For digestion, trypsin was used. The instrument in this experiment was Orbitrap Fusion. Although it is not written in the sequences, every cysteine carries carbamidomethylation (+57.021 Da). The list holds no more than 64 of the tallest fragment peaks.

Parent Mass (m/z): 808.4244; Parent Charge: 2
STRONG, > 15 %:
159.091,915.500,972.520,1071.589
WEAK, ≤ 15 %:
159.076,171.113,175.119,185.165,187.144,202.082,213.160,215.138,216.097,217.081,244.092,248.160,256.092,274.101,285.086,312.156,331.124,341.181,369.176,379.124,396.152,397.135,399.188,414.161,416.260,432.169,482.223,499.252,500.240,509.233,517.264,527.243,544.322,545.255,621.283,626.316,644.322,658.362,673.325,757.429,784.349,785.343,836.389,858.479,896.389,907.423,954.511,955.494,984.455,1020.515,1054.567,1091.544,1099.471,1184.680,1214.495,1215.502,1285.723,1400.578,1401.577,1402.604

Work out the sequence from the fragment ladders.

The precursor has m/z 808.4244 and charge 2+, which gives a neutral mass of 1614.834 Da.

Series: y; read from: C-terminus; start: water plus a proton (19.018):
y1 175.119: +156.101 = R
y 416.260: +241.141 = a mass that would fit L/I + Q
y 544.322: +128.062 = a mass that would fit Q, or A + G
y 658.362: +114.040 = N
y 757.429: +99.067 = V
y 858.479: +101.050 = T
y 915.500: +57.021 = G
y 972.520: +57.020 = G
y 1071.589: +99.069 = V
y 1184.680: +113.091 = L/I
y 1285.723: +101.043 = T
Spacing between the final y ion and MH+: 330.12 = an open gap

b series, reading in from the N-terminus, initial value a proton (1.007):
b2 159.076: +158.069 = a mass that would fit A + S, or G + T
b3 216.097: +57.021 = G
b4 331.124: +115.027 = D
b5 432.169: +101.045 = T
b6 545.255: +113.086 = L/I
b7 644.322: +99.067 = V

Sequence with mass gaps: <158.069>GDTLVGGTVN<128.062><241.141>R. Each L may be isoleucine.

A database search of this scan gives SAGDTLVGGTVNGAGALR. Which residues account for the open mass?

- SA: calculated 158.069, observed 158.069
- GA: calculated 128.059, observed 128.062
- GAL: calculated 241.143, observed 241.141
The peptide's calculated mass is 1614.833 Da.

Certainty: 99%
Peak annotations:
159.076 → b2
175.119 → y1
185.165 → internal LV-CO
187.144 → internal TL-CO
213.160 → internal LV
215.138 → internal TL
216.097 → b3
217.081 → internal DT
244.092 → internal AGD
256.092 → internal GDT-H2O
274.101 → internal GDT
331.124 → b4
414.161 → b5-H2O
416.260 → y4
432.169 → b5
517.264 → a6
527.243 → b6-H2O
544.322 → y6
545.255 → b6
626.316 → b7-H2O
644.322 → b7
658.362 → y7
757.429 → y8
858.479 → y9
915.500 → y10
954.511 → y11-H2O
955.494 → y11-NH3
972.520 → y11
1054.567 → y12-NH3
1071.589 → y12
1184.680 → y13
1285.723 → y14